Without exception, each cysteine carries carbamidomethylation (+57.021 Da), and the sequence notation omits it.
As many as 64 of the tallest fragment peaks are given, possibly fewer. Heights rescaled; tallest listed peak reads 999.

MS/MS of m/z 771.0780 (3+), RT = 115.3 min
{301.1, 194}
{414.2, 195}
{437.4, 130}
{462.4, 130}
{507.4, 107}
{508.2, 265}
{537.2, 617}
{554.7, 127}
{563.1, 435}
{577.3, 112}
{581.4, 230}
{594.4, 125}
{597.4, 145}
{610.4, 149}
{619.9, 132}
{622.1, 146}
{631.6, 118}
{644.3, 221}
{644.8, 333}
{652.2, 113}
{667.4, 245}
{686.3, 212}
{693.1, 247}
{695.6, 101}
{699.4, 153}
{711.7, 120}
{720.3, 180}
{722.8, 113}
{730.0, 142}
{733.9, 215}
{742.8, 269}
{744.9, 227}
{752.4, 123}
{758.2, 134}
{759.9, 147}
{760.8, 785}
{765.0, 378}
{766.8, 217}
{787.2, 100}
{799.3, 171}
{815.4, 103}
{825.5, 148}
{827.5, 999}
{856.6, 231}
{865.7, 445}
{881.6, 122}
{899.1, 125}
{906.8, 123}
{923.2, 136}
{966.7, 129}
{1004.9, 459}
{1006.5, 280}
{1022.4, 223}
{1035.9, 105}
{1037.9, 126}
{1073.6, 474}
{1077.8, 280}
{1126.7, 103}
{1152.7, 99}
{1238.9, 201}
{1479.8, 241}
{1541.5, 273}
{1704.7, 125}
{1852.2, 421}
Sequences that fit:
* LRPVDMLNEGIFVCGTAHGPK (0.99)
Mods: only the fixed ones
Formula: C101H163N29O29S2
Calculated monoisotopic mass: 2310.1613 Da
Precursor mass error: +22.0 ppm
Explained intensity: 38%
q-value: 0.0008
Source protein: 4Fe-4S dicluster domain-containing protein (dnm_036620, A0A975GP77)
Location: 828-848
Measured neutral mass: 2310.212 Da
Order not fixed by the main ion series: L1-D5, M6-L7, N8-G10, F12-V13, T16-H18, G19-K21
Peak annotations:
m/z 301.1: y3
m/z 414.2: y8^2
m/z 537.2: y10^2
m/z 563.1: b10^2
m/z 581.4: b5
m/z 610.4: y6
m/z 619.9: b11^2
m/z 667.4: y7
m/z 742.8: b13^2
m/z 765.0: parent-18^3
m/z 825.5: b7
m/z 827.5: y8
m/z 865.7: y16^2
m/z 1006.5: b18^2
m/z 1073.6: y10
m/z 1238.9: b11

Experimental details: In terms of species, the sample is from Desulfonema magnum str. Montpellier. Recorded for this sample: material: cells; medium: benzoate; extract: whole-cell lysate, in-solution tryptic digest (shotgun). Cleaved with trypsin. Recorded on Bruker Daltonics amaZon series. Low-resolution MS/MS; allow 0.5 m/z on fragment masses.